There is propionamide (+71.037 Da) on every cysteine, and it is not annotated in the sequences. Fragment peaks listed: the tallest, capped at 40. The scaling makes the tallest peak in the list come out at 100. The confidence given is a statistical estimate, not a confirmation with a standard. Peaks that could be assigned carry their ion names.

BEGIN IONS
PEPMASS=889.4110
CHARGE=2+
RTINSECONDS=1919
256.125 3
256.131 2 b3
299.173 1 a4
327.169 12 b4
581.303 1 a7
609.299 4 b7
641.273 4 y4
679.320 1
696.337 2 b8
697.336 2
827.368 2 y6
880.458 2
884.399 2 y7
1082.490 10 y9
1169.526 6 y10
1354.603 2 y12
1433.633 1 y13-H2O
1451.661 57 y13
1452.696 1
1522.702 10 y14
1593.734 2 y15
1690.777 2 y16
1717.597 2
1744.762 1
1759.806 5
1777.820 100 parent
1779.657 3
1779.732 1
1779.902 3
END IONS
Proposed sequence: SPAAPGQSPTGSVCYER (prob. 99%)
Monoisotopic mass: 1776.8101 Da
Explained intensity: 90%
Backbone bonds with an ion: 10 of 16
Taxon: Homo sapiens
Precursor neutral mass: 1776.807 Da
Order not fixed by the main ion series: G6-Q7, P9-T10, S12-V13, C14-R17

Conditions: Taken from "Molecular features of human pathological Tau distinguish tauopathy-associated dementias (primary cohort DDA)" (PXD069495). The sample was sourced from Homo sapiens. Sample details: material: cerebral cortex; clinical group: chronic traumatic encephalopathy; extract: sarkosyl-insoluble fraction. Digestion: trypsin. For these measurements the instrument was timsTOF Pro.